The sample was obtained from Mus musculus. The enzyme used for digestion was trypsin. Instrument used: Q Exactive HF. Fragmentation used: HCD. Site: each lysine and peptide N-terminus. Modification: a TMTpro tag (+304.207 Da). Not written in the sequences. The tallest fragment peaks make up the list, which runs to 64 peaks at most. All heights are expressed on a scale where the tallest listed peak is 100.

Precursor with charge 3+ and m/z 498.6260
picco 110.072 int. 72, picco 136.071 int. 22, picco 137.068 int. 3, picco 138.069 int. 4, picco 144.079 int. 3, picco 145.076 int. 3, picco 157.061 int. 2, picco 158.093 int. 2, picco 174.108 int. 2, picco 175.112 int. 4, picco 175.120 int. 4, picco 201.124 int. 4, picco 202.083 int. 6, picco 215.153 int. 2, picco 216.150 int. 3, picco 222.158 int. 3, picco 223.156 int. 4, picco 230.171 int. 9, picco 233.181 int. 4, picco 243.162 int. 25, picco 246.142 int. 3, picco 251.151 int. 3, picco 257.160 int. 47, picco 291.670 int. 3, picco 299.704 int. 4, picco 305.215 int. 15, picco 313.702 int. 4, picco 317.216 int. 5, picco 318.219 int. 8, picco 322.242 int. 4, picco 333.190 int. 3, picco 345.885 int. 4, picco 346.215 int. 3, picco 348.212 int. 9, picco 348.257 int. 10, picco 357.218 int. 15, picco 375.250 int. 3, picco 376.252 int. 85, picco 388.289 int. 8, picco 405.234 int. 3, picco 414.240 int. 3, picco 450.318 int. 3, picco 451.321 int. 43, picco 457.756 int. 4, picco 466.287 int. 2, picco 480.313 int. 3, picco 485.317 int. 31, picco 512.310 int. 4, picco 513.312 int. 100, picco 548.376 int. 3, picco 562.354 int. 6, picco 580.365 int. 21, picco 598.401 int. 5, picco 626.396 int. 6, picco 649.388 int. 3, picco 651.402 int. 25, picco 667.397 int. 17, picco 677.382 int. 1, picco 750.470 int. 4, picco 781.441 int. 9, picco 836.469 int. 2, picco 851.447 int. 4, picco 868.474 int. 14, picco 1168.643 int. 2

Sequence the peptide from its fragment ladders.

From precursor m/z 498.6260 and charge 3+, the neutral mass comes to 1492.856 Da.

For the y series, read from the C-terminus and start from water plus a proton (19.018):
y1 451.321: +432.303 = K(+304.21)
y2 580.365: +129.044 = E
y3 667.397: +87.032 = S
y4 781.441: +114.044 = N
y5 868.474: +87.033 = S
Subtract the last y ion from the whole peptide (MH+): 625.39 = an unread stretch

Series: b; read from: N-terminus; start: a proton (1.007):
b1 376.252: +375.245 = A with the terminal +304.21
b2 513.312: +137.060 = H
b3 626.396: +113.084 = L/I

The matched peptide reads AHISNSEK and has a calculated mass of 1492.849 Da. These steps cannot tell L from I.

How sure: 99%
Assigned peaks: 513.312 -> b2, 376.252 -> b1, 110.072 -> immonium H, 257.160 -> b2²⁺, 451.321 -> y1, 485.317 -> a2, 580.365 -> y2, 667.397 -> y3, 357.218 -> b4²⁺, 305.215 -> cleaved tag, 868.474 -> y5, 348.257 -> a1, 348.212 -> b4-H2O²⁺, 781.441 -> y4, 626.396 -> b3, 202.083 -> int SN, 562.354 -> y2-H2O, 598.401 -> a3, 201.124 -> int IS, 851.447 -> y5-NH3, 223.156 -> int HI-CO, 457.756 -> b6²⁺, 313.702 -> b3²⁺, 251.151 -> int HI, 414.240 -> b5²⁺, 649.388 -> y3-H2O, 405.234 -> b5-H2O²⁺